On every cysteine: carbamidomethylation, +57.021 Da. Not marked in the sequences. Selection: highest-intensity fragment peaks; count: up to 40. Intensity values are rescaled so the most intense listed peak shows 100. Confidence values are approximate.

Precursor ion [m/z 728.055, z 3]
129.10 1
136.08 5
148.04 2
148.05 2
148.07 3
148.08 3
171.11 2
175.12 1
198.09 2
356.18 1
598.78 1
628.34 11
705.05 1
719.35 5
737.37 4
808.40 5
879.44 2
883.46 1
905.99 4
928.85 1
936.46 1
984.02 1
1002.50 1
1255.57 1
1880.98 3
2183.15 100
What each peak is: -
Proposed peptide: not identified

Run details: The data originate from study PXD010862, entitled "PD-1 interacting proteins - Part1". Species of origin: Mus musculus. Short-term expanded CD4+ T cells were lysed in n-dodecyl-β-maltoside buffer. Affinity purification was on Strep-Tactin beads with D-biotin elution, then tryptic digestion. Analysis was on an Orbitrap Fusion Lumos using DDA HCD for the spectral library and SWATH-MS for quantification. The sample: material: CD4+ effector T cells; extract: Strep-Tactin affinity purification of PD-1 complexes. Peptides were generated by digestion with trypsin. The data come from Orbitrap Fusion Lumos. Fragment m/z values are singly charged equivalents where a charge could be assigned, and as recorded otherwise.